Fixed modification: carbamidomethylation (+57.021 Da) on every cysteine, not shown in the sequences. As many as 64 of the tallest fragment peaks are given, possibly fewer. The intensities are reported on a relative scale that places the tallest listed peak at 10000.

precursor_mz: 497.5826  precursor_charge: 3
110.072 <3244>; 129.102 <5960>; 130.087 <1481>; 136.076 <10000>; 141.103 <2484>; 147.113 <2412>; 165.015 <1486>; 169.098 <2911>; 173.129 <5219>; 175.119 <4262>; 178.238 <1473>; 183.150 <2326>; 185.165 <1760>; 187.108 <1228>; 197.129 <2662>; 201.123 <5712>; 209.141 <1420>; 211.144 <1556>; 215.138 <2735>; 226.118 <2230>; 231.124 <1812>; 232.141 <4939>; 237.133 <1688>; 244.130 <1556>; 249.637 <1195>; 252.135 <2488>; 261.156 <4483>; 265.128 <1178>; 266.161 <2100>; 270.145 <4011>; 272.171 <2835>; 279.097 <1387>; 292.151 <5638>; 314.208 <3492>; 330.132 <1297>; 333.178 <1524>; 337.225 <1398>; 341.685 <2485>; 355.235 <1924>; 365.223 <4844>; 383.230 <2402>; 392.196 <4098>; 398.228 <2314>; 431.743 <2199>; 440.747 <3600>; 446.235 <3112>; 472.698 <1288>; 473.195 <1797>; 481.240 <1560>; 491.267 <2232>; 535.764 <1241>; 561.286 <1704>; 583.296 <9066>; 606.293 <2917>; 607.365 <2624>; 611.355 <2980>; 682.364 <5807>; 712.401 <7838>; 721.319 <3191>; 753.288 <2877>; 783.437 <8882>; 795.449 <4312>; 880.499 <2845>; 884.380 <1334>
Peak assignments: {"imm(H)": 110.072, "y1-H2O": 129.102, "y1-NH3": 130.087, "imm(Y)": 136.076, "y1": 147.113, "y2-NH3": 244.130, "y2": 261.156, "b2": 266.161, "internal DDV": 330.132, "y3": 392.196, "y4": 491.267, "y5": 606.293, "b5": 607.365, "y6": 721.319, "y7": 884.380}
Leading candidate: KHVLEYDDVMNK, probability 0.99
Calculated monoisotopic mass: 1489.7235 Da | Error: +1.6 ppm | Bond coverage: 8 of 11 | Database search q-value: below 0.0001 | Order not fixed by the main ion series: K1-H2, V3-E5
Apparently also in the isolation window: SLLVHVDGR [z=2] - y1 175.119, b2 201.123, y2 232.141, b3 314.208, y4 446.235, y5 583.296, y6 682.364, y7 795.449

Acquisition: Sampled organism(s): Moorella thermoacetica ATCC 39073. The sample: strain: ATCC 39073. The digest was prepared with trypsin. Instrument: Orbitrap Fusion Lumos (fragmentation by HCD).